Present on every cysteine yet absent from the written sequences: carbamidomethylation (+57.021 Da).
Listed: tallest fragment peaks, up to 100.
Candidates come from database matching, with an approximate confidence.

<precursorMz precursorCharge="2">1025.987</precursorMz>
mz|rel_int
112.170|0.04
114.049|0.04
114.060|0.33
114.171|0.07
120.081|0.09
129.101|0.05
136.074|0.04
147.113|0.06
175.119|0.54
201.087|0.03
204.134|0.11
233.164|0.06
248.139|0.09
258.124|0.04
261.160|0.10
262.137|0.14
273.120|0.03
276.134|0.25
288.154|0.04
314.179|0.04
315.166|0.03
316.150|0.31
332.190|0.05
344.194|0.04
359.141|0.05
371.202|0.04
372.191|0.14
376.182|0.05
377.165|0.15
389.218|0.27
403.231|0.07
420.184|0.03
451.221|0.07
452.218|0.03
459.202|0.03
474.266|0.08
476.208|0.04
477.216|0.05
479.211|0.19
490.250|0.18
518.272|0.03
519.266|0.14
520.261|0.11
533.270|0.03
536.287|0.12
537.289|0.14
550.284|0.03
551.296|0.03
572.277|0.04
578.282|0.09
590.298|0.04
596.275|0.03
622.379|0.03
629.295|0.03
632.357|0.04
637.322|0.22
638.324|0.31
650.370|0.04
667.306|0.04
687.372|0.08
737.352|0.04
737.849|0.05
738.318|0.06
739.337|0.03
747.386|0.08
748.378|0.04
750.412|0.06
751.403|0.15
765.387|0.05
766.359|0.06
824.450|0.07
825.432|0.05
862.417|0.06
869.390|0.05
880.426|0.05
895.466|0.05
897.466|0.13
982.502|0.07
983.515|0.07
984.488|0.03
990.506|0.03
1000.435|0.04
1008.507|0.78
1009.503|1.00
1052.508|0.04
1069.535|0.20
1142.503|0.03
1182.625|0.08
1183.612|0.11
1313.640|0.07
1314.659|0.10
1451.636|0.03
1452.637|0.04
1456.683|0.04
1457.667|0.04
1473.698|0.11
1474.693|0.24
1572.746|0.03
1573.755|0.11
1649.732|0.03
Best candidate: SDIYVCMISSAHNVAAQGK, probability 99%
Theoretical neutral mass: 2049.9612 Da
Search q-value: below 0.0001
Protein match: Rab GDP dissociation inhibitor beta (GDI2, P50397)
Position in protein: 330-348
Neutral mass: 2049.959 Da
Marked peaks: y1 at 147.113, y2 at 204.134, y3 at 332.190, y4 at 403.231, y5 at 474.266, y7 at 687.372, y8 at 824.450, y9 at 895.466, y10 at 982.502, y11 at 1069.535, y12 at 1182.625, y13 at 1313.640, y14 at 1473.698, y14^2 at 737.352, y15 at 1572.746, b3 at 316.150, b4 at 479.211, b5 at 578.282, b6 at 738.318, y1-H2O at 129.101, y3-NH3 at 315.166, y11-NH3 at 1052.508, y14-NH3 at 1456.683, a3 at 288.154, a5 at 550.284, immonium Y at 136.074, y14^2 iso1 at 737.849

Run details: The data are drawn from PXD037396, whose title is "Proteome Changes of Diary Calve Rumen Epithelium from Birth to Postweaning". Species of origin: Bos taurus. The proteins were cleaved with trypsin. Precursors were fragmented using HCD; instrument: Q Exactive HF.